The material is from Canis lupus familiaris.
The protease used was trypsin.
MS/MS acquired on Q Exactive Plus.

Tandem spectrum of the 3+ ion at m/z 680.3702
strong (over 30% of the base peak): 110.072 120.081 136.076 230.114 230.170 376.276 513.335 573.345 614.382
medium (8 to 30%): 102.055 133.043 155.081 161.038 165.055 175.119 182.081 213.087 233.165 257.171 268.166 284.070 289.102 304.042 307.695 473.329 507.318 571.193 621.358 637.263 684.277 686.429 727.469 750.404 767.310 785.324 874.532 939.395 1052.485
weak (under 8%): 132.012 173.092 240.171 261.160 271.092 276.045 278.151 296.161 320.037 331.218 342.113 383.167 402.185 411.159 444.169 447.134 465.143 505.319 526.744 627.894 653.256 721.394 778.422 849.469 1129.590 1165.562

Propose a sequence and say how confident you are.
TGDHC[+57.0215]LTPGIIFLTHK[+229.1629] - 0.99

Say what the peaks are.
110.072: immonium H, 120.081: immonium F, 133.043: immonium C(cam), 155.081: internal PG, 230.170: whole tag, 233.165: internal IF-CO, 257.171: y2^2, 261.160: internal IF, 268.166: internal PGI, 307.695: y3^2, 376.276: y1, 383.167: a4, 411.159: b4, 513.335: y2, 526.744: b10^2, 571.193: b5, 614.382: y3, 627.894: y9^2, 684.277: b6, 727.469: y4, 767.310: b7-H2O, 785.324: b7, 874.532: y5, 939.395: b9, 1052.485: b10, 1165.562: b11